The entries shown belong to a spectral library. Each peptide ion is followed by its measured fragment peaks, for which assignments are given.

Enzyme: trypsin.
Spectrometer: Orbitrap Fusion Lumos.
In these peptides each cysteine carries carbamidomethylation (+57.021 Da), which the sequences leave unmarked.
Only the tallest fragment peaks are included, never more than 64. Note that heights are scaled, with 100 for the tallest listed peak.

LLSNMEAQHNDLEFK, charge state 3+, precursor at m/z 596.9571
(104.052 4%) (immonium M),(110.071 8%) (immonium H),(120.081 17%) (immonium F),(129.102 19%) (y1-H2O),(130.086 10%) (y1-NH3),(147.113 23%) (y1),(157.060 4%),(175.119 6%)
(185.055 4%),(199.180 100%) (a2),(202.082 33%) (internal SN),(227.175 23%) (b2),(261.090 7%) (internal ME),(276.169 6%) (y2-H2O),(294.181 58%) (y2),(305.159 4%)
(315.166 5%) (internal LSN),(316.095 4%),(333.123 10%) (internal SNM),(405.213 8%) (y3-H2O),(423.224 8%) (y3),(445.140 4%),(462.166 6%) (internal SNME),(536.306 14%) (y4)
(609.263 10%),(651.328 9%) (y5),(737.345 4%),(738.328 11%) (y12^2+),(756.335 5%),(758.455 4%),(765.377 25%) (y6),(808.355 9%)
(839.382 4%),(884.407 5%),(887.498 4%),(902.435 55%) (y7),(912.371 5%),(937.398 6%),(944.471 5%),(1013.466 19%) (y8-NH3)
(1027.389 13%),(1030.501 12%) (y8),(1066.479 4%),(1068.438 5%),(1084.481 5%),(1101.528 51%) (y9),(1112.476 5%),(1140.478 7%)
(1141.465 5%),(1212.549 6%),(1212.558 10%) (y10-H2O),(1230.575 29%) (y10),(1252.480 6%),(1269.511 22%),(1361.613 27%) (y11),(1362.596 4%)
(1441.599 7%),(1458.631 9%) (y12-NH3),(1486.624 9%),(1545.668 26%) (y13-NH3),(1562.687 95%) (y13),(1572.683 7%),(1658.754 5%) (y14-NH3),(1675.773 16%) (y14)
Chance of being right: 0.99

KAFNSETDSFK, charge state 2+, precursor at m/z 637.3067
(101.106 7%) (a1),(104.052 3%),(120.081 29%) (immonium F),(129.102 100%) (y1-H2O),(130.086 17%) (y1-NH3),(143.329 3%),(147.102 3%),(147.112 39%) (y1)
(153.607 3%),(155.116 8%),(159.090 13%),(162.161 3%),(175.117 5%),(178.188 6%),(182.127 5%) (b2-H2O),(183.111 8%) (b2-NH3)
(191.118 4%),(200.138 13%) (b2),(207.110 4%),(208.617 3%),(231.147 6%),(294.180 15%) (y2),(298.155 4%),(304.093 27%)
(317.167 8%),(329.193 8%) (b3-H2O),(333.192 27%),(334.194 37%),(347.203 8%) (b3),(364.016 4%),(381.212 36%) (y3),(416.225 5%)
(420.184 5%) (internal AFNS),(444.219 7%) (b4-NH3),(449.218 4%),(462.176 4%),(463.183 17%),(491.178 5%),(496.235 10%) (y4),(506.239 7%)
(597.286 21%) (y5),(619.266 11%),(620.283 4%),(678.312 4%),(726.325 7%) (y6),(795.340 4%) (y7-H2O),(796.327 5%) (y7-NH3),(813.358 38%) (y7)
(876.364 5%) (b8-NH3),(893.397 27%) (b8),(910.366 11%) (y8-NH3),(927.398 40%) (y8),(962.398 5%),(963.424 5%),(980.421 10%) (b9),(981.406 4%)
(1007.413 6%),(1056.453 4%) (y9-H2O),(1057.434 5%) (y9-NH3),(1074.475 80%) (y9),(1127.490 19%) (b10),(1145.241 5%),(1145.509 71%) (y10),(1256.580 39%)
Chance of being right: 0.99

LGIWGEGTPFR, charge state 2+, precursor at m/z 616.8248
(120.081 5%) (immonium F),(130.065 2%),(132.080 1%),(141.102 4%),(143.118 6%) (a2),(159.091 33%) (immonium W),(170.060 3%),(171.112 8%) (b2)
(175.119 5%) (y1),(178.213 1%),(187.087 2%),(205.098 1%),(227.081 2%),(239.175 2%),(244.107 2%) (internal WG),(245.129 1%) (internal PF)
(272.175 4%) (internal IW-CO),(284.197 7%) (b3),(300.170 4%) (internal IW),(310.176 2%),(311.207 1%),(312.171 2%),(356.121 2%),(357.189 4%) (internal GIW)
(373.149 1%) (internal WGE),(402.212 8%) (y3-NH3),(414.212 1%) (internal GIWG),(419.239 17%) (y3),(425.258 1%),(426.287 1%),(442.281 3%) (a4),(457.709 2%)
(458.214 2%),(466.225 1%) (y8-H2O^2+),(470.278 5%) (b4),(475.228 2%) (y8^2+),(499.297 1%),(514.197 1%),(520.285 3%) (y4),(527.297 2%) (b5)
(559.298 2%) (y5-H2O),(577.308 32%) (y5),(607.822 1%) (p-H2O^2+),(641.280 1%),(688.340 2%) (y6-H2O),(706.349 16%) (y6),(719.347 2%),(745.367 4%) (y7-H2O)
(746.351 2%) (y7-NH3),(763.372 100%) (y7),(788.342 1%),(859.384 2%),(905.425 3%),(916.400 2%),(931.436 2%) (y8-H2O),(932.424 14%) (y8-NH3)
(933.443 1%),(949.449 93%) (y8),(1062.542 3%) (y9),(1063.496 2%),(1119.553 15%) (y10)
Chance of being right: 0.99